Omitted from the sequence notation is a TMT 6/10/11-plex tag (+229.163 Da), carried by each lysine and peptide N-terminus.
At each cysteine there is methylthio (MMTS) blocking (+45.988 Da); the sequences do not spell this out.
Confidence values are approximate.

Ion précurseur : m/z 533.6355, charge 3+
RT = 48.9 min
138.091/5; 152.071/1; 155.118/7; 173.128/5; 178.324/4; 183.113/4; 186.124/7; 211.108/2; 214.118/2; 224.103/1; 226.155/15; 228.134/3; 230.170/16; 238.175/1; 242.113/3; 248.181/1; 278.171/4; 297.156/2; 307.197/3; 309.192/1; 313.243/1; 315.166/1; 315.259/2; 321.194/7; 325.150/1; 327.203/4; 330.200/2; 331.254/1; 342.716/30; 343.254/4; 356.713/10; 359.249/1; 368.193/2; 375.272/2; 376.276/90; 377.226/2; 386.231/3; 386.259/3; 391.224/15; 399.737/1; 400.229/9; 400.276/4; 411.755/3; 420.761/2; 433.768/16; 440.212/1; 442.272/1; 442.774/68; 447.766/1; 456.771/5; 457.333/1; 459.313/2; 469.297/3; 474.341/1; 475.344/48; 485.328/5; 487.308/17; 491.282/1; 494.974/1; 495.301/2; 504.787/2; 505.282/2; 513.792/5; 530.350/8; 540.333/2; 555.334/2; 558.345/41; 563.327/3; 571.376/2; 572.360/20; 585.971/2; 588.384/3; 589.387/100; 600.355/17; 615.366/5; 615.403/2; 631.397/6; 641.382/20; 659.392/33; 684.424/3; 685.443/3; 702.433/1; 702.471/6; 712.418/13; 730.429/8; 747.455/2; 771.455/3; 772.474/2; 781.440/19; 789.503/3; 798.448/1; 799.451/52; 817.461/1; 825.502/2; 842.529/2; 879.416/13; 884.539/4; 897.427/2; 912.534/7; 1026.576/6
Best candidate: LGSAT(ph)ASINVK (confidence 0.65); LGSATAS(ph)INVK (confidence 0.30)
Neutral mass: 1597.885 Da
Annotation for the leading candidate:
589.39  y3
376.28  y1
799.45  b7-H3PO4
475.34  y2
558.35  b4
641.38  b5-H3PO4
572.36  y3-NH3
487.31  b3
230.17  whole tag
712.42  b6-H3PO4
879.42  b7-H2O
530.35  a4
912.53  b8-H3PO4
186.12  internal NV-CO
1026.58  b9-H3PO4
702.47  y4
343.25  b1
327.20  internal INV
400.28  b2
228.13  internal IN
469.30  b3-H2O
685.44  y4-NH3
789.50  y5
772.47  y5-NH3
459.31  a3
540.33  b4-H2O
897.43  b7
315.26  a1
297.16  internal SIN-H2O
571.38  y3-H2O
842.53  y6-H2O
214.12  internal NV
359.25  y1-NH3
315.17  internal SIN
457.33  y2-H2O
238.18  y2^2

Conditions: Source species: Mus musculus. Recorded for this sample: strain: C57BL/6J; material: quadriceps muscle; extract: TiO2 phosphopeptide enrichment (acetyl-lysine flow-through); sex: male; mixed groups: young, aged, aged + Corylin, pooled reference. Digestion was done with trypsin. Instrument for these spectra: Orbitrap Fusion Lumos.